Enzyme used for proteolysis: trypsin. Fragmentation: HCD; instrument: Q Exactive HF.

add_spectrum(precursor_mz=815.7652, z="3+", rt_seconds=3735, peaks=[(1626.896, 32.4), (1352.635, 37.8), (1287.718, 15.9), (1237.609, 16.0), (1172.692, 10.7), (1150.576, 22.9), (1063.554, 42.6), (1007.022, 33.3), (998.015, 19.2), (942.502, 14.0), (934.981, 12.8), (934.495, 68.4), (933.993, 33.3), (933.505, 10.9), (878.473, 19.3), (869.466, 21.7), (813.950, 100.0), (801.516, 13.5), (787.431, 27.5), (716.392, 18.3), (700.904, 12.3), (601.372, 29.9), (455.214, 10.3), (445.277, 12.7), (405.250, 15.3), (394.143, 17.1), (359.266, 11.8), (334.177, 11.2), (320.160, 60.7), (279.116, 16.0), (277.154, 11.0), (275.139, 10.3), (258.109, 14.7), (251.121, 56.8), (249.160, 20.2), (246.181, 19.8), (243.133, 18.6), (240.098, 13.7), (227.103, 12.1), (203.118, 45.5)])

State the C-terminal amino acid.
Residue: lysine (K).

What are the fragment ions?
246.181  y(2)
359.266  y(3)
801.516  y(7)
1172.692  y(10)
1287.718  y(11)
700.904  y(12)²⁺
1626.896  y(14)
813.950  y(14)²⁺
878.473  y(15)²⁺
942.502  y(16)²⁺
1007.022  y(17)²⁺
320.160  b(3)
869.466  y(15)-H2O²⁺
933.505  y(16)-H2O²⁺
933.993  y(16)-NH3²⁺
998.015  y(17)-H2O²⁺
227.103  int. EP
240.098  int. EQ-H2O
243.133  int. LE
249.160  int. YL-CO
258.109  int. EQ
277.154  int. YL
334.177  int. GYL
455.214  int. PELD

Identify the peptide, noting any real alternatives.
VGYLEQEPELDENKTVLEIVK
Chance of being right: 99%
Probably mixed in: FMDSSEFADGVNALK, charge 2, m/z 815.88; its peaks: b(2) 279.116, b(3) 394.143, y(4) 445.277, y(7) 716.392, y(8) 787.431, y(9) 934.495, y(11) 1150.576, y(12) 1237.609, y(13) 1352.635